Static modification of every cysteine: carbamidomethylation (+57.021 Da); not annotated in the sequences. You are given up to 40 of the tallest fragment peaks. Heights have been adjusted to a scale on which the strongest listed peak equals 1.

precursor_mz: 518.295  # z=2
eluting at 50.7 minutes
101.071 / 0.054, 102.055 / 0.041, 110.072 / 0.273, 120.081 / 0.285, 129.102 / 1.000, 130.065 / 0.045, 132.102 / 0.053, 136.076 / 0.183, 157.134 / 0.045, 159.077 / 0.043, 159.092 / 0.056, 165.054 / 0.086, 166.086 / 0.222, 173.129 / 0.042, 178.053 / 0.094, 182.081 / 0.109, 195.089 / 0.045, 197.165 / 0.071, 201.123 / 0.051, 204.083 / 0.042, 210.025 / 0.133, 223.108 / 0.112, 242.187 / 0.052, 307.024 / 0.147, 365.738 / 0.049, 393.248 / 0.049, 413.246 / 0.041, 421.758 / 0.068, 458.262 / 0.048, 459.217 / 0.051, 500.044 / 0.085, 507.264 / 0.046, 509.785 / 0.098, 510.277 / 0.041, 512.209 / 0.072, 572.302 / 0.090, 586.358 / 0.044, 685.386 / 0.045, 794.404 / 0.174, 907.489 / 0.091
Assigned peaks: y1+ = 166.086; y2+ = 223.108; y7+ = 794.404; y8+ = 907.489; b2+ = 242.187; b4+ = 458.262; b5+ = 586.358; parent-NH3++ = 509.785; internal TDKN = 459.217; immonium F = 120.081
Interpretation: KLTDKNLGF (prob. 0.99)
PTMs: none
Molecular formula: C47H78N12O14
Monoisotopic mass: 1034.5760 Da
Share of listed intensity explained: 27%
Bonds covered: 6 of 8

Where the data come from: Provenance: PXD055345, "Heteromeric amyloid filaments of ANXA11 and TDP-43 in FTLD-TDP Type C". Species: Homo sapiens. Sample details: material: prefrontal cortex, sarkosyl-insoluble filament extract; clinical group: FTLD-TDP type C; extract: sarkosyl-insoluble, chymotrypsin digest; fraction: 3. Cleaved with chymotrypsin. Spectra from Q Exactive Plus, fragmentation method HCD.